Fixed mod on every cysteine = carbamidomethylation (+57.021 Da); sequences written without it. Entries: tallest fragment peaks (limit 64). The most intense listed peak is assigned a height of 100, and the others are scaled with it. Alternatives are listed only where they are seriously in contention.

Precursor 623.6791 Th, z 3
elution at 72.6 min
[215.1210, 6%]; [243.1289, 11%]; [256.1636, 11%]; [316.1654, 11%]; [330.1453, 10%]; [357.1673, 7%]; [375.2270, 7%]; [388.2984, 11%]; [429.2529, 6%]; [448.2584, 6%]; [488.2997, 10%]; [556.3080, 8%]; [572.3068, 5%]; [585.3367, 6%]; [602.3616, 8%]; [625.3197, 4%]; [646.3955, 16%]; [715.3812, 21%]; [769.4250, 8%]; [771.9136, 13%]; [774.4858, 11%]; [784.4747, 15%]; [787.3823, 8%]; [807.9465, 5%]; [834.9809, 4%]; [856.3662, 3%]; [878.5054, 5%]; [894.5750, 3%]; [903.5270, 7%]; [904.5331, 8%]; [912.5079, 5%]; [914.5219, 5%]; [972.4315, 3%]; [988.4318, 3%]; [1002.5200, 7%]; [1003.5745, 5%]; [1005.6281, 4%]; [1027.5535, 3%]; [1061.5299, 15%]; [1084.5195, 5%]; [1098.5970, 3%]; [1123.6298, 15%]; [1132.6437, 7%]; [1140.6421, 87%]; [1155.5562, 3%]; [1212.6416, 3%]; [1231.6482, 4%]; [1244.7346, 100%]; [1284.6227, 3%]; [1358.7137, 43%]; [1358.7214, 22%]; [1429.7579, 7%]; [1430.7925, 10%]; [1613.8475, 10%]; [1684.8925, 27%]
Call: LAAALAPSIYEHEDIKK, probability 0.99
Elemental formula: C85H137N21O26
Theoretical neutral mass: 1868.0044 Da
Error: +5.9 ppm
Intensity explained: 25%
Fragment matches: 388.2984 (y3), 769.4250 (y6), 1061.5299 (y8), 1358.7137 (y11), 1429.7579 (y12), 715.3812 (y12^2), 771.9136 (y13^2), 1613.8475 (y14), 1684.8925 (y15), 256.1636 (b3)

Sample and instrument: Organism of origin: Xenopus laevis. Experimental condition: material: chromatin immunoprecipitate from sperm nuclei replicated in egg extract; extract: formaldehyde cross-linked chromatin immunoprecipitation, in-gel tryptic digest. The digestion used trypsin. Spectra from TripleTOF 4600.